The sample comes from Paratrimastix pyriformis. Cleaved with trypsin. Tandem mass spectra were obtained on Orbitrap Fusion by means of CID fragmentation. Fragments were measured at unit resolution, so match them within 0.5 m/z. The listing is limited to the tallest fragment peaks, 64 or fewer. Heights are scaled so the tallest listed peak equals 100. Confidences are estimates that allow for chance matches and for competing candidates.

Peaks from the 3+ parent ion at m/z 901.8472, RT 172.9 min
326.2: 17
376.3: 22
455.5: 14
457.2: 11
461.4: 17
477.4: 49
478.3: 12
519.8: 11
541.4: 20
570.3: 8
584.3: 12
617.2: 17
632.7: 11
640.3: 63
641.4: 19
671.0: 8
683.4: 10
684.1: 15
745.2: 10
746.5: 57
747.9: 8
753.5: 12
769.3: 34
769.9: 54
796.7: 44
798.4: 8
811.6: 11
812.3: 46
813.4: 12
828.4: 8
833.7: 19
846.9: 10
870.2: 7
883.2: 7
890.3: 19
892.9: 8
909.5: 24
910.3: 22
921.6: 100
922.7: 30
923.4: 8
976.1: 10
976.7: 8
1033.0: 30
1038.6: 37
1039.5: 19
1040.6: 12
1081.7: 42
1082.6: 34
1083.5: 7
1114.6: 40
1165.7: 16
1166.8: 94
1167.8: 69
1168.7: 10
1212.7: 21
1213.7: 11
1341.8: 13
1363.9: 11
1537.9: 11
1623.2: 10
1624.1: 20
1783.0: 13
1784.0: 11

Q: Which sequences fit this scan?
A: [TMT6plex]-VLQLLLEQPVEMC[Carbamidomethyl]PALYTK[TMT6plex]
Certainty: firm, 99%

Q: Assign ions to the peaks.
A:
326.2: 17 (unassigned)
376.3: 22 (y(1))
455.5: 14 (b(6)^2)
457.2: 11 (unassigned)
461.4: 17 (y(6)^2)
477.4: 49 (y(2))
478.3: 12 (y(2) 13C)
519.8: 11 (unassigned)
541.4: 20 (y(7)^2)
570.3: 8 (b(3))
584.3: 12 (unassigned)
617.2: 17 (unassigned)
632.7: 11 (b(9)^2)
640.3: 63 (y(3))
641.4: 19 (y(3) 13C)
671.0: 8 (unassigned)
683.4: 10 (b(4))
684.1: 15 (unassigned)
745.2: 10 (unassigned)
746.5: 57 (b(11)^2)
747.9: 8 (unassigned)
753.5: 12 (y(4))
769.3: 34 (y(11)^2)
769.9: 54 (unassigned)
796.7: 44 (b(5))
798.4: 8 (unassigned)
811.6: 11 (unassigned)
812.3: 46 (b(12)^2)
813.4: 12 (unassigned)
828.4: 8 (unassigned)
833.7: 19 (y(12)^2)
846.9: 10 (unassigned)
870.2: 7 (unassigned)
883.2: 7 (b(13)-H2O^2)
890.3: 19 (unassigned)
892.9: 8 (unassigned)
909.5: 24 (unassigned)
910.3: 22 (unassigned)
921.6: 100 (y(6))
922.7: 30 (y(6) 13C)
923.4: 8 (unassigned)
976.1: 10 (b(15)^2)
976.7: 8 (unassigned)
1033.0: 30 (b(16)^2)
1038.6: 37 (b(7))
1039.5: 19 (b(7) 13C)
1040.6: 12 (unassigned)
1081.7: 42 (y(7))
1082.6: 34 (y(7) 13C)
1083.5: 7 (unassigned)
1114.6: 40 (b(17)^2)
1165.7: 16 (unassigned)
1166.8: 94 (b(8))
1167.8: 69 (b(8) 13C)
1168.7: 10 (unassigned)
1212.7: 21 (y(8))
1213.7: 11 (y(8) 13C)
1341.8: 13 (y(9))
1363.9: 11 (unassigned)
1537.9: 11 (y(11))
1623.2: 10 (unassigned)
1624.1: 20 (unassigned)
1783.0: 13 (b(13))
1784.0: 11 (b(13) 13C)

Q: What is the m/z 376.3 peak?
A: The annotation at m/z 376.3 is y(1), which stands for the last residue (K), charge 1+.